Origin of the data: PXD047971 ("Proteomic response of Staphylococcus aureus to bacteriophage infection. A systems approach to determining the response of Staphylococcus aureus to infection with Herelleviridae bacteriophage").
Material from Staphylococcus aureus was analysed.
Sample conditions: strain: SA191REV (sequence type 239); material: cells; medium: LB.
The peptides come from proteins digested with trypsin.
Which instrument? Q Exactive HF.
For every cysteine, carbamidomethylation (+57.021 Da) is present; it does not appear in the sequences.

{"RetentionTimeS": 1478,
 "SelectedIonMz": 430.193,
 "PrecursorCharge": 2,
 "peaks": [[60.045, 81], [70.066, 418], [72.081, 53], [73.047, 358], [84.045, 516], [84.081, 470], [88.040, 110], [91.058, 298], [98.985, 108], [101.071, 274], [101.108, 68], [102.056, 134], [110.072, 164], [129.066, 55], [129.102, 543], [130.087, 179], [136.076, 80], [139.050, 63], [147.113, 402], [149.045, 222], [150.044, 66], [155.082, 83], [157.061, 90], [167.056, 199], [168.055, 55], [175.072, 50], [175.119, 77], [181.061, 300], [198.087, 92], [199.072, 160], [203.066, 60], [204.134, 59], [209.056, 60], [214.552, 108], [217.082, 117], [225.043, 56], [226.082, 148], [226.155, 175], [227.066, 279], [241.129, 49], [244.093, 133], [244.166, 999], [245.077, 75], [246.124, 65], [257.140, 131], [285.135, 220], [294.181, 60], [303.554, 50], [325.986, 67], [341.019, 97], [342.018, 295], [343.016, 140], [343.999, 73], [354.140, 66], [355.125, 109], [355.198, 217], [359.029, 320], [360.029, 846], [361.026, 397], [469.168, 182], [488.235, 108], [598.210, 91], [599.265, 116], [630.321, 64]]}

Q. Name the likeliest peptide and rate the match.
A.
#1 QDQDEPK (almost certain)

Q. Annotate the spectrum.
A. 70.066 -> immonium P, 84.045 -> immonium E-18, 84.081 -> immonium K-17, 88.040 -> immonium D, 101.071 -> a1, 101.108 -> immonium K, 102.056 -> immonium E, 129.102 -> y1-18, 130.087 -> y1-17, 147.113 -> y1, 226.082 -> b2-18, 226.155 -> y2-18, 227.066 -> b2-17, 244.093 -> b2, 244.166 -> y2, 354.140 -> b3-18, 355.125 -> b3-17, 355.198 -> y3-18, 469.168 -> b4-18, 488.235 -> y4, 598.210 -> b5-18, 599.265 -> y5-17